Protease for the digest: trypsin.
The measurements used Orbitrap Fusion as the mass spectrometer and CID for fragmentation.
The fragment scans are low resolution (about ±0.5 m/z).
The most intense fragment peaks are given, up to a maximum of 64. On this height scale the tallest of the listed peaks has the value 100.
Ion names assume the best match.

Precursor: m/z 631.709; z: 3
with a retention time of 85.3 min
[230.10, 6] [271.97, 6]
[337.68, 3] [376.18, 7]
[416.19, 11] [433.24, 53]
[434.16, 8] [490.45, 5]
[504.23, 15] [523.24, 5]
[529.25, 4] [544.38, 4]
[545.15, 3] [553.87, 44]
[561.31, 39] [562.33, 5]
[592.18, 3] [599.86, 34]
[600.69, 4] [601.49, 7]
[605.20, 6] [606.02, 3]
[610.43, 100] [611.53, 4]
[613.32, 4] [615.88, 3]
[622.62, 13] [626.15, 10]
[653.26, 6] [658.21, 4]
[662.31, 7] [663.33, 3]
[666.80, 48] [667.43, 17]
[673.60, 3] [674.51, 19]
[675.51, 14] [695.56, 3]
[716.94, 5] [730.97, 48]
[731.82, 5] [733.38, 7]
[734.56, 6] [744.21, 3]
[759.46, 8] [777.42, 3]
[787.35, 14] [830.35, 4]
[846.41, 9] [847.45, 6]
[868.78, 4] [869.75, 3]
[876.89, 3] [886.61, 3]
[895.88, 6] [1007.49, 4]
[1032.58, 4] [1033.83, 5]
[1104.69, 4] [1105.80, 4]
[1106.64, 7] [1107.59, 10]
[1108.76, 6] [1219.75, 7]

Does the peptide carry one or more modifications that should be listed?
Yes, specifically a TMT 6/10/11-plex tag on the N-terminus, carbamidomethylation on C5 and a TMT 6/10/11-plex tag on K12.

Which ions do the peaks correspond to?
- y1, 376.18
- y2, 433.24
- y3, 561.31
- y4, 674.51
- y5, 787.35
- y6, 886.61
- b6, 1007.49
- b6 2+, 504.23
- b7, 1106.64
- b7 2+, 553.87
- b8, 1219.75
- b8 2+, 610.43
- b9 2+, 666.80
- b10 2+, 730.97
- b11 2+, 759.46
- y2-NH3, 416.19
- y2 isotope, 434.16
- y3 isotope, 562.33

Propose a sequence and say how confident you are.
1. (+229.16)-RAYQC(+57.02)VVLLQGK(+229.16) (99%)